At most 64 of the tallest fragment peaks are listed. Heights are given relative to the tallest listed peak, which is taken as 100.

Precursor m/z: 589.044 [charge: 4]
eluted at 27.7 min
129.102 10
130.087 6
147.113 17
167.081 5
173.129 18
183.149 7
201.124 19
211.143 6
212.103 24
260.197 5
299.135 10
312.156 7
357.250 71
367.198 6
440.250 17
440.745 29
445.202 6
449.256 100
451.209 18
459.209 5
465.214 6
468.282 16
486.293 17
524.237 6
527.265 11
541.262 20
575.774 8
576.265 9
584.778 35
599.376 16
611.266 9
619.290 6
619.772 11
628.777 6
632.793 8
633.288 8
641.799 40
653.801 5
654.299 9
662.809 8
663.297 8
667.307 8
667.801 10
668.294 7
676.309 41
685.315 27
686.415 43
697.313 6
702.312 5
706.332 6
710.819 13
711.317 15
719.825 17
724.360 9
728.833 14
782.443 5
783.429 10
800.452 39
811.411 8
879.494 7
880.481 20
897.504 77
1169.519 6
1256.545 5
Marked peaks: 147.113 y1 +K | 260.197 y2 +L | 357.250 y3 +P | 486.293 y4 +E | 599.376 y5 +L | 686.415 y6 +S | 800.452 y7 +N | 897.504 y8 +P | 449.256 y8 2+ | 201.124 b2 +IS | 724.360 b6 | 527.265 b9 2+ +SLE | 584.778 b10 2+ +D | 641.799 b11 2+ +N | 685.315 b12 2+ +S | 728.833 b13 2+ +S | 129.102 y1-H2O | 130.087 y1-NH3 | 468.282 y4-H2O | 782.443 y7-H2O | 783.429 y7-NH3 | 879.494 y8-H2O | 880.481 y8-NH3 | 440.745 y8-NH3 2+ | 706.332 y13-H2O 2+ | 312.156 b3-H2O | 440.250 b4-H2O | 575.774 b10-H2O 2+ | 576.265 b10-NH3 2+ | 632.793 b11-H2O 2+ | 633.288 b11-NH3 2+ | 676.309 b12-H2O 2+ | 719.825 b13-H2O 2+ | 173.129 a2 | 183.149 int PL-CO | 211.143 int PL | 212.103 int PN | 299.135 int SPN | 541.262 int PNSLE
Peptide candidates:
  ISEKEHSLEDNSSPNSLEPLK [very strong]
Mods: none | Calculated mass: 2352.1445 Da | Bond coverage: 14 of 20 | Order not fixed by the main ion series: I1-S2, E3-H6, S7-E9

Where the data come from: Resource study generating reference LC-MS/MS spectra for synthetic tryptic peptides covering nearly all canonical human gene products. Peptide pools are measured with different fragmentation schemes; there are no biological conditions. Experimental condition: run type: standard. Which fragmentation method? HCD. Origin: chemical peptide synthesis.